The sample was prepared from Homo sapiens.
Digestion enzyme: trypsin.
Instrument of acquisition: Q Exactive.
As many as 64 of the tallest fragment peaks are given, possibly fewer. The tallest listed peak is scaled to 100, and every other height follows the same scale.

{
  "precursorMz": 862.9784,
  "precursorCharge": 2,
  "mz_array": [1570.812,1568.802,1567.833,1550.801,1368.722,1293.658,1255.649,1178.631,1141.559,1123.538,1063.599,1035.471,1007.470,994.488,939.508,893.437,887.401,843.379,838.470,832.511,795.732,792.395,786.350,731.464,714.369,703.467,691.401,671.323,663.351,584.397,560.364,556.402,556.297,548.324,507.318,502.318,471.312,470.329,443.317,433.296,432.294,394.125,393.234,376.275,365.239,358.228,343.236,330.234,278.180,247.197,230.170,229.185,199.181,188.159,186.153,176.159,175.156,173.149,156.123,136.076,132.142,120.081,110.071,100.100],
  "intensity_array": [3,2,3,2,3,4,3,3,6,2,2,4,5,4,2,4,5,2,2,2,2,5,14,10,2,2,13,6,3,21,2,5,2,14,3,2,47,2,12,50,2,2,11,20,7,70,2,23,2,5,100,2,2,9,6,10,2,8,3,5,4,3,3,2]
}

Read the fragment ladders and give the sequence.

Precursor neutral mass is 1723.942 Da (m/z 862.9784, charge state 2+).

y-ion series, C-terminus onward, starting at 19.018 (water plus a proton):
y1 376.275: +357.257 = K(+229.16)
y2 433.296: +57.021 = G
y3 548.324: +115.028 = perhaps D
y4 663.351: +115.027 = D
y5 792.395: +129.044 = E
y6 893.437: +101.042 = T
y7 994.488: +101.051 = T
y8 1141.559: +147.071 = F
Final y -> MH+: 583.39 = a stretch of undetermined residues

The b series is read from the N-terminus and starts from a proton (1.007):
b1 358.228: +357.221 = Q with the terminal +229.16
b2 471.312: +113.084 = L/I
b3 584.397: +113.085 = L/I
b4 731.464: +147.067 = F
b5 832.511: +101.047 = T

Partial sequence: [+229.1629]-QLLFTTED[115.028 Da]GK[+229.1629]. L stands for leucine or isoleucine, which have the same mass.

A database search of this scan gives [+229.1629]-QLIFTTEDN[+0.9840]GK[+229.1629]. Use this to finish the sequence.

115.028: N[+0.9840], 115.027 by calculation
Whole peptide: calculated 1723.940 Da, measured 1723.942.

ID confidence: 99%
Peak assignments:
m/z 120.081: imm. F
m/z 230.170: whole tag
m/z 330.234: a1
m/z 358.228: b1
m/z 376.275: y1
m/z 433.296: y2
m/z 443.317: a2
m/z 471.312: b2
m/z 548.324: y3
m/z 556.402: a3
m/z 584.397: b3
m/z 663.351: y4
m/z 703.467: a4
m/z 731.464: b4
m/z 792.395: y5
m/z 832.511: b5
m/z 893.437: y6
m/z 994.488: y7
m/z 1123.538: y8-H2O
m/z 1141.559: y8